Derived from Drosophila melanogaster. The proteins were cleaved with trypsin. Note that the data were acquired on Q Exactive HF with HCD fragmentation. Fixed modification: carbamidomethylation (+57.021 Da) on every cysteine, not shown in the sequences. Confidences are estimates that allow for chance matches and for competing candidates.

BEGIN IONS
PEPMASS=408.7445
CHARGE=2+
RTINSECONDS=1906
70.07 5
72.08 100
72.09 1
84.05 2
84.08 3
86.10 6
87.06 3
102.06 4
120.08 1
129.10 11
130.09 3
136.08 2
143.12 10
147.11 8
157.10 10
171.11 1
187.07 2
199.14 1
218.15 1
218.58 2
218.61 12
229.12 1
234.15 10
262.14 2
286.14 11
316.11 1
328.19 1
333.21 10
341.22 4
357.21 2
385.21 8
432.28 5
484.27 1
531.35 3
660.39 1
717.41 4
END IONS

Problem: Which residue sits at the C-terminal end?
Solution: It is lysine (K).

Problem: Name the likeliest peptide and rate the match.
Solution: VGEVVVSK (99%)

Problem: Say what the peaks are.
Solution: 72.08 is imm V | 84.05 is imm E-H2O | 84.08 is imm K-NH3 | 102.06 is imm E | 129.10 is a(2)+ | 130.09 is y(1)-NH3+ | 147.11 is y(1)+ | 157.10 is b(2)+ | 187.07 is int(GE) | 199.14 is int(VV) | 229.12 is int(EV) | 234.15 is y(2)+ | 286.14 is b(3)+ | 328.19 is int(EVV) | 333.21 is y(3)+ | 357.21 is a(4)+ | 385.21 is b(4)+ | 432.28 is y(4)+ | 484.27 is b(5)+ | 531.35 is y(5)+ | 660.39 is y(6)+ | 717.41 is y(7)+

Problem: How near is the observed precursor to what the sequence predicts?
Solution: We calculate m/z 408.7449, so the error is -1.0 ppm.

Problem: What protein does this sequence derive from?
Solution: 60 kDa heat shock protein homolog 2, mitochondrial (Hsp60C, Q9VMN5), residues 345 to 352.

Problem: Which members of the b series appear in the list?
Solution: b2, b3, b4 and b5.